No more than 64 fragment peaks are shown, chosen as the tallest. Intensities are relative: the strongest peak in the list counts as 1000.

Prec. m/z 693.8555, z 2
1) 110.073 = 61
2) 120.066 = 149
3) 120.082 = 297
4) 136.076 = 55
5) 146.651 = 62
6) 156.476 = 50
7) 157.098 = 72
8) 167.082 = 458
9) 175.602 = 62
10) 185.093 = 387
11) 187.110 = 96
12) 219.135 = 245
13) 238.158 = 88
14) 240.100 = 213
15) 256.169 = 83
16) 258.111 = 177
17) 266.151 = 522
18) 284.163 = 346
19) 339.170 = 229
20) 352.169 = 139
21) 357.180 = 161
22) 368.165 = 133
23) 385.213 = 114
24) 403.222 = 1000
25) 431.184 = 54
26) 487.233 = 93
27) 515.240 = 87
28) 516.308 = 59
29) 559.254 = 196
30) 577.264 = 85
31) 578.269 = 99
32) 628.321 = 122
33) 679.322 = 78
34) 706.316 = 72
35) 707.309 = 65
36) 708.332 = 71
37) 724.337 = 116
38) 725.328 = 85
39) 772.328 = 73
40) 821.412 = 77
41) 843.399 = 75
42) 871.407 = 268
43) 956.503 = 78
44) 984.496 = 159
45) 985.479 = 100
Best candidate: EQVYGFFIPSVT (high)
PTMs: none
Formula: C67H95N13O19
Theoretical neutral mass: 1385.6867 Da
Explained intensity: 80%
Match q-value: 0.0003
Specificity: one end was not made by the enzyme
Stretches of unproven order: E1-Q2, Y4-G5, P9-S10
Assigned peaks: 120.066 (y1), 219.135 (y2), 403.222 (y4), 516.308 (y5), 258.111 (b2), 357.180 (b3), 577.264 (b5), 724.337 (b6), 871.407 (b7), 984.496 (b8), 385.213 (y4-H2O), 240.100 (b2-H2O), 339.170 (b3-H2O), 559.254 (b5-H2O), 707.309 (b6-NH3), 956.503 (a8), 157.098 (int. PS-CO), 167.082 (int. PS-H2O), 185.093 (int. PS), 187.110 (int. SV), 266.151 (int. PSV-H2O), 284.163 (int. PSV), 352.169 (int. GFF), 368.165 (int. YGF), 120.082 (immonium F), 136.076 (immonium Y)

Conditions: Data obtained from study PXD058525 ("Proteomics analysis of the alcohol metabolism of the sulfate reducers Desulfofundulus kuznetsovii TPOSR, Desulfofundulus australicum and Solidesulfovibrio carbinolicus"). Enzymatic digestion was performed using trypsin. Fragment spectra were generated by HCD and measured on Orbitrap Exploris 480.